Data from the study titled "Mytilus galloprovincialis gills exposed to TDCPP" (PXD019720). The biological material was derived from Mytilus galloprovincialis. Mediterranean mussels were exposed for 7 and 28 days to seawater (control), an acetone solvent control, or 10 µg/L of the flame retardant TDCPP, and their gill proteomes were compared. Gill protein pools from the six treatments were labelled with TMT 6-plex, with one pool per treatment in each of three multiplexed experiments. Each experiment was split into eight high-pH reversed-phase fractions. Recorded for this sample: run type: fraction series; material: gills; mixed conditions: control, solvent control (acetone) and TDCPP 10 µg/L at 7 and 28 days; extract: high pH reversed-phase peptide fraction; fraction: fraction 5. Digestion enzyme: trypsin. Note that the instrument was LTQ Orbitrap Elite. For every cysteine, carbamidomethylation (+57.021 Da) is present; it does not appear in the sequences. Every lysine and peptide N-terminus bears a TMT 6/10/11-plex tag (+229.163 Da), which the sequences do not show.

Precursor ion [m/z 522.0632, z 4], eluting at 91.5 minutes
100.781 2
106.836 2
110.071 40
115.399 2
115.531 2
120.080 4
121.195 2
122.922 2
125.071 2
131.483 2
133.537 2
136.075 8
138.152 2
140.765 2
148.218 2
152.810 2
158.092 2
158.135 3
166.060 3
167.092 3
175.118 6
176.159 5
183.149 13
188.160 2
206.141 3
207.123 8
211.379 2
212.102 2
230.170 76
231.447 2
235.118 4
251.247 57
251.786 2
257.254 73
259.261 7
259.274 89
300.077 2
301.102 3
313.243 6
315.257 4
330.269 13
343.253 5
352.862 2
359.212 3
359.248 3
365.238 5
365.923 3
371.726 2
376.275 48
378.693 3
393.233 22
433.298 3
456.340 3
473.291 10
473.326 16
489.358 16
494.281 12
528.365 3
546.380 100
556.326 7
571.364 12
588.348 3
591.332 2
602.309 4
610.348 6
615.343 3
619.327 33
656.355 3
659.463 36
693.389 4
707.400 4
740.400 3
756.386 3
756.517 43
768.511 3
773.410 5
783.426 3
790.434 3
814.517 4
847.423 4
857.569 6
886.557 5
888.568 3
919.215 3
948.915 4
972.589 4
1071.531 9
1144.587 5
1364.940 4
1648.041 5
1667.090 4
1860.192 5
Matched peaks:
m/z 110.071: immonium H
m/z 136.075: immonium Y
m/z 207.123: int. PH-CO
m/z 230.170: whole tag
m/z 235.118: int. PH
m/z 359.248: y(1)-NH3
m/z 365.238: a(1)
m/z 376.275: y(1)
m/z 378.693: b(4)(2+)
m/z 393.233: b(1)
m/z 473.291: int. KD
m/z 489.358: y(2)
m/z 494.281: a(2)
m/z 528.365: y(3)-H2O
m/z 546.380: y(3)
m/z 591.332: a(3)
m/z 610.348: int. HKD
m/z 619.327: b(3)
m/z 656.355: b(7)-H2O(2+)
m/z 659.463: y(4)
m/z 707.400: int. PHKD
m/z 756.386: b(4)
m/z 756.517: y(5)
m/z 790.434: b(10)-NH3(2+)
m/z 857.569: y(6)
m/z 972.589: y(7)
Possible identities:
* YEPHKDTPLGIK, probability 99%
Modifications: only the fixed ones
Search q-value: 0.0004
Precursor neutral mass: 2084.224 Da
Residues the ladder does not order: E2-P3